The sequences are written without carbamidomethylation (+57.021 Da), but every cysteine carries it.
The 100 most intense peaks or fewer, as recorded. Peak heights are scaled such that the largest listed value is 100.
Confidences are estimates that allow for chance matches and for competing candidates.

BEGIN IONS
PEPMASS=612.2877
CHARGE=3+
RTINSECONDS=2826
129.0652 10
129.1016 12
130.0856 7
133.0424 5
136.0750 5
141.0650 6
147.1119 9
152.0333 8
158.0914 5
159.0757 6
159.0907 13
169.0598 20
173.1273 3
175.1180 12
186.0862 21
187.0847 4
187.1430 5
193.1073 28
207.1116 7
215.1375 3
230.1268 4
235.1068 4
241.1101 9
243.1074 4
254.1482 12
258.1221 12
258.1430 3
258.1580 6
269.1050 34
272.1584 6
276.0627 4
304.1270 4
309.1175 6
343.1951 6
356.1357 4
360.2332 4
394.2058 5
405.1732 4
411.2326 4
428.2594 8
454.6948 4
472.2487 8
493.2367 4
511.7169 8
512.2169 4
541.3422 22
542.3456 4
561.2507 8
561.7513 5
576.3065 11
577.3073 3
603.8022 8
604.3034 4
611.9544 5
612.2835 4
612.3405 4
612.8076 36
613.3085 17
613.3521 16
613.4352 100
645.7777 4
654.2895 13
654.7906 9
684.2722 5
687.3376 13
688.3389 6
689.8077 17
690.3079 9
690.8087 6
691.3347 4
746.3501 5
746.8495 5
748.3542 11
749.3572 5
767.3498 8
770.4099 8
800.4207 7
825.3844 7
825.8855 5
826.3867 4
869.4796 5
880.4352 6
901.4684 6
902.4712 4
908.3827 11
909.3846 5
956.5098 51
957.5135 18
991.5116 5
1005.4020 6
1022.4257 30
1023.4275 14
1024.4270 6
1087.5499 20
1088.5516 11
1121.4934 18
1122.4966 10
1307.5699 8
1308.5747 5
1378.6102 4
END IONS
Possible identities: {"GQGTIAWVNCGDSEGRK": "99%"}
PTMs: only the fixed ones | Chemical formula: C75H119N25O27S | Precursor error: -0.8 ppm | Cleavages seen: 13 of 16 | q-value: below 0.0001 | Protein match: Protein disulfide-isomerase A5 (PDIA5, A0A671XHK1) | Measured neutral mass: 1833.841 Da
Ion assignments: 1022.43: y9+; 186.09: b2+; 169.06: b2-NH3+; 1121.49: y10+; 689.81: y12++; 1023.43: y9+ isotope; 159.09: imm W; 654.29: y11++; 129.10: y1-H2O+; 254.15: internal GTI-H2O; 576.31: y5+; 908.38: y8+; 748.35: y7+; 1122.50: y10+ isotope; 147.11: y1+; 654.79: y11++ isotope; 690.31: y12++ isotope; 472.25: y4-NH3+; 1307.57: y11+; 511.72: y9++; 561.25: y10++; 825.38: y15++; 130.09: y1-NH3+; 690.81: y12++ 2nd isotope; 1024.43: y9+ 2nd isotope; 272.16: internal GTI; 1005.40: y9-NH3+; 343.20: internal GTIA; 746.85: y13++ isotope; 825.89: y15++ isotope; 1308.57: y11+ isotope; 749.36: y7+ isotope; 158.09: a2+; 561.75: y10++ isotope; 909.38: y8+ isotope; 133.04: imm C(cam); 746.35: y13++; 360.23: y3+; 826.39: y15++ 2nd isotope; 454.69: y8++; 691.33: y6+; 612.28: precursor+++; 1378.61: y12+; 243.11: b3+; 512.22: y9++ isotope; 645.78: y11-NH3++; 577.31: y5+ isotope

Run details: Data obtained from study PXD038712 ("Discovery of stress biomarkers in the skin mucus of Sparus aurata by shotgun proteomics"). Material from Sparus aurata was analysed. Sample details: material: skin mucus; treatment: hypoxia. Peptides were generated by digestion with trypsin. Analysis was carried out on Q Exactive.